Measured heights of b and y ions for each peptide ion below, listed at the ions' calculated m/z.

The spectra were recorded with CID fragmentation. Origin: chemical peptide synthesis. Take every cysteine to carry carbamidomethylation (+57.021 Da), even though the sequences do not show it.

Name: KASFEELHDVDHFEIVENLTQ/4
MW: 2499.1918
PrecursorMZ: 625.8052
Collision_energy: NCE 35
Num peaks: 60
200.139 1 b2+
248.124 16 y2+
282.145 1 b5++
287.171 1 b3+
314.828 1 b8+++
346.666 1 b6++
353.170 1 b9+++
361.208 1 y3+
386.193 1 b10+++
403.208 1 b7++
424.535 1 b11+++
434.240 1 b4+
470.221 2 b12+++
471.738 3 b8++
475.251 1 y4+
519.244 7 b13+++
529.251 2 b9++
562.258 23 b14+++
565.937 1 y14+++
578.785 2 b10++
599.953 17 b15+++
603.632 4 y15+++
604.294 4 y5+
615.312 1 y10++
632.976 3 b16+++
636.299 2 b11++
646.646 1 y16+++
672.825 1 y11++
675.990 10 b17+++
689.660 1 y17+++
692.325 5 b6+
703.362 2 y6+
704.828 8 b12++
722.359 1 y12++
738.683 1 y18+++
767.694 1 y19+++
778.362 2 b13++
779.873 100 y13++
791.373 3 y20+++
805.409 2 b7+
816.446 4 y7+
842.884 4 b14++
848.402 1 y14++
899.426 8 b15++
942.468 1 b8+
945.489 1 y8+
948.960 10 b16++
969.466 1 y16++
1013.481 11 b17++
1033.987 1 y17++
1057.495 1 b9+
1070.503 54 b18++
1092.557 1 y9+
1107.521 1 y18++
1127.045 10 b19++
1156.563 1 b10+
1177.569 1 b20++
1271.590 1 b11+
1344.643 1 y11+
1684.760 1 b14+

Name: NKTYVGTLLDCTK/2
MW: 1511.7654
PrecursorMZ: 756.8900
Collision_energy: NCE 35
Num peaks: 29
243.145 21 b2+
248.160 2 y2+
344.193 15 b3+
375.197 1 y6++
408.191 29 y3+
439.243 1 b8++
454.231 1 y8++
507.256 15 b4+
523.218 21 y4+
553.298 1 b10++
585.297 1 y10++
606.325 37 b5+
633.313 1 b11++
635.821 2 y11++
636.302 19 y5+
663.346 6 b6+
699.869 18 y12++
749.386 41 y6+
764.394 1 b7+
850.434 14 y7+
877.478 12 b8+
907.455 100 y8+
990.562 13 b9+
1006.524 53 y9+
1105.589 33 b10+
1169.587 75 y10+
1265.620 2 b11+
1270.635 83 y11+
1366.667 2 b12+

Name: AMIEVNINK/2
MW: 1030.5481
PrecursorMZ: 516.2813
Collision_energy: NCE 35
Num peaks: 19
147.113 1 y1+
203.085 36 b2+
261.156 11 y2+
294.179 2 y5++
316.169 17 b3+
358.701 1 y6++
374.240 6 y3+
415.243 70 y7++
445.212 18 b4+
480.763 10 y8++
488.283 41 y4+
544.280 19 b5+
587.351 39 y5+
658.323 7 b6+
716.394 71 y6+
771.407 12 b7+
829.478 100 y7+
885.450 8 b8+
960.518 1 y8+

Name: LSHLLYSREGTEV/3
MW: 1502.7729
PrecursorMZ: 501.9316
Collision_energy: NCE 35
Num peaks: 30
201.123 1 b2+
226.137 1 b4++
247.129 2 y2+
282.679 1 b5++
338.182 1 b3+
345.674 1 y6++
348.177 1 y3+
364.211 2 b6++
389.190 2 y7++
405.198 1 y4+
407.727 1 b7++
451.266 2 b4+
470.722 3 y8++
527.264 1 y9++
534.241 1 y5+
550.298 1 b9++
564.350 1 b5+
578.809 3 b10++
629.333 16 b11++
652.336 2 y11++
690.342 1 y6+
693.854 100 b12++
695.852 2 y12++
727.414 1 b6+
777.374 2 y7+
814.446 1 b7+
940.437 1 y8+
970.547 1 b8+
1099.589 1 b9+
1156.611 1 b10+

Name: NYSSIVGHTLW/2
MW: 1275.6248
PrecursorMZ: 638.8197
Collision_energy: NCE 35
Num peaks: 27
205.097 31 y1+
278.114 15 b2+
307.158 3 y5++
318.181 11 y2+
365.146 4 b3+
413.235 1 y7++
419.229 3 y3+
429.709 3 b8++
452.178 3 b4+
456.751 2 y8++
480.233 10 b9++
500.267 8 y9++
536.775 39 b10++
556.288 8 y4+
565.262 11 b5+
581.798 8 y10++
613.309 36 y5+
664.330 10 b6+
712.378 30 y6+
721.352 2 b7+
825.462 9 y7+
858.410 6 b8+
912.494 14 y8+
959.458 17 b9+
999.526 35 y9+
1072.542 100 b10+
1162.589 1 y10+

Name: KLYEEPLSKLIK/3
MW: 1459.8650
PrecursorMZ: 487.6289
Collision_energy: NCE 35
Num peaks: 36
147.113 2 y1+
187.144 1 y3++
203.128 1 b3++
242.186 3 b2+
251.192 1 y4++
260.197 2 y2+
267.650 1 b4++
294.708 3 y5++
332.171 1 b5++
351.250 1 y6++
373.281 4 y3+
380.697 2 b6++
399.776 57 y7++
405.250 2 b3+
437.239 1 b7++
464.297 7 y8++
480.755 1 b8++
501.376 3 y4+
528.819 4 y9++
534.292 8 b4+
544.803 1 b9++
588.408 32 y5+
601.345 8 b10++
610.350 43 y10++
657.887 18 b11++
663.335 28 b5+
666.892 100 y11++
701.492 7 y6+
760.388 4 b6+
798.545 12 y7+
873.472 3 b7+
927.587 2 y8+
960.504 2 b8+
1056.630 2 y9+
1088.599 1 b9+
1219.693 1 y10+

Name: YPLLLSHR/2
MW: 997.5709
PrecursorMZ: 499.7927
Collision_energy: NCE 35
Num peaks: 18
175.119 6 y1+
256.651 1 y4++
261.123 22 b2+
312.178 7 y2+
313.193 1 y5++
369.735 17 y6++
374.207 21 b3+
399.210 35 y3+
412.737 1 b7++
418.261 100 y7++
487.292 20 b4+
512.294 65 y4+
600.376 12 b5+
625.378 46 y5+
687.408 1 b6+
738.462 53 y6+
824.466 6 b7+
835.515 6 y7+

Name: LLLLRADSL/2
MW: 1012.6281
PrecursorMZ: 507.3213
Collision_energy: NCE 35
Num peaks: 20
219.134 9 y2+
227.175 41 b2+
281.153 1 y5++
334.161 1 y3+
337.695 1 y6++
340.259 15 b3+
394.237 14 y7++
398.258 1 b7++
405.198 2 y4+
441.774 12 b8++
450.779 2 y8++
453.344 5 b4+
561.299 17 y5+
609.445 8 b5+
674.383 32 y6+
680.482 4 b6+
787.467 100 y7+
795.509 16 b7+
882.541 10 b8+
900.551 4 y8+